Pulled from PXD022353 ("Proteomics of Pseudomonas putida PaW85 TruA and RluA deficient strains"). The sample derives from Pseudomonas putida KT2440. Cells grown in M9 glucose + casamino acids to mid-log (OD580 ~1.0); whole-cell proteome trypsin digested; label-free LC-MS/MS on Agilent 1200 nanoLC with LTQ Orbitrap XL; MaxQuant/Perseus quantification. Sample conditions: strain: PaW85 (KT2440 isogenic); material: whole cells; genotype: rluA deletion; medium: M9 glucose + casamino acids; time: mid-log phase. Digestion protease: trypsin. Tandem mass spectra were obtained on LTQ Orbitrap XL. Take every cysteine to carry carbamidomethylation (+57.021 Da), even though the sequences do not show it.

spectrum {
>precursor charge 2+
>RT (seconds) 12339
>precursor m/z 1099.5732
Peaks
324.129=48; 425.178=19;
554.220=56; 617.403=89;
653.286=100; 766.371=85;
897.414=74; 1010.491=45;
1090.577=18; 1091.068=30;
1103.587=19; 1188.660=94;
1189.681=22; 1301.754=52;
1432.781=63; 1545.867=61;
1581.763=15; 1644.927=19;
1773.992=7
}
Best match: DAHTEVLMISEVQQPLFIK, 90%
Precursor error: -6.1 ppm
Intensity explained: 96%
Cleavages seen: 8 of 18
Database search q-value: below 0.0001
From protein: Lipopolysaccharide glucosyltransferase I (waaG, Q88QZ1)
Position in protein: 135-153
Organism: Pseudomonas putida
Order not fixed by the main ion series: D1-H3, S10-Q14, P15-K19
Matched peaks: b3 = 324.13 | b4 = 425.18 | b5 = 554.22 | y5 = 617.40 | b6 = 653.29 | b7 = 766.37 | b8 = 897.41 | b9 = 1010.49 | precursor-H2O^2 = 1090.58 | precursor-NH3^2 = 1091.07 | y10 = 1188.66 | y11 = 1301.75 | y12 = 1432.78 | y13 = 1545.87 | b14 = 1581.76 | y14 = 1644.93 | y15 = 1773.99